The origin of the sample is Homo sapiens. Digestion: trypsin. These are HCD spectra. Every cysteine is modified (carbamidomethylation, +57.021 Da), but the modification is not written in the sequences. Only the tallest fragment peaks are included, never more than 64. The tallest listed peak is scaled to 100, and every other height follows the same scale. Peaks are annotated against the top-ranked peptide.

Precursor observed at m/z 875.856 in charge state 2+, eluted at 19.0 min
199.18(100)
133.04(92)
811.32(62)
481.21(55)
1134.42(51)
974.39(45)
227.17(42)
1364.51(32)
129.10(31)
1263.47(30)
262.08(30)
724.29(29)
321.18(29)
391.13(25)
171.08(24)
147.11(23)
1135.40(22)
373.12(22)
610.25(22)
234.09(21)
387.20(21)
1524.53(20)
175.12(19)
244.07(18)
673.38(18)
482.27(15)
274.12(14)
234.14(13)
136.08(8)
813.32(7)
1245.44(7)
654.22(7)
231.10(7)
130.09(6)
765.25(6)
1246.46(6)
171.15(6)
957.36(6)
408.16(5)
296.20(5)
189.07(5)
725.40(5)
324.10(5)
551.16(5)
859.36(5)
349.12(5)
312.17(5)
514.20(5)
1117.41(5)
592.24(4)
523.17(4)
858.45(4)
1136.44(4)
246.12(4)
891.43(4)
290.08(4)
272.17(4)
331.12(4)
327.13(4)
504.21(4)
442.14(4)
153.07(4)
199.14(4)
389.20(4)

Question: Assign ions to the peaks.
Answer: 147.11 = y1 +K, 234.14 = y2 +S, 321.18 = y3 +S, 481.21 = y4 +C, 610.25 = y5 +E, 724.29 = y6 +N, 811.32 = y7 +S, 974.39 = y8 +Y, 1134.42 = y9 +C, 1263.47 = y10 +E, 1364.51 = y11 +T, 1524.53 = y12 +C, 227.17 = b2 +LL, 387.20 = b3 +C, 129.10 = y1-H2O, 130.09 = y1-NH3, 592.24 = y5-H2O, 957.36 = y8-NH3, 1245.44 = y10-H2O, 199.18 = a2, 231.10 = internal TE, 234.09 = internal CT-CO, 244.07 = internal CT-H2O, 246.12 = internal LC-CO, 262.08 = internal CT, 274.12 = internal LC, 290.08 = internal EC, 324.10 = internal CY, 331.12 = internal SNE, 373.12 = internal CTE-H2O, 391.13 = internal CTE, 504.21 = internal LCTE, 551.16 = internal CTEC, 133.04 = imm(C(cam)), 136.08 = imm(Y)

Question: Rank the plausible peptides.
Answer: LLCTECYSNECSSK (very high, 99%)

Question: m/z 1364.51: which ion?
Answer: The peak at m/z 1364.51 is assigned to y11, which represents the last 11 residues (TECYSNECSSK), charge 1+.

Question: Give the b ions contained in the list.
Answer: b2 and b3.

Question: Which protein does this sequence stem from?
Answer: Four and a half LIM domains protein 5 (FHL5, Q5TD97), residues 88 to 101.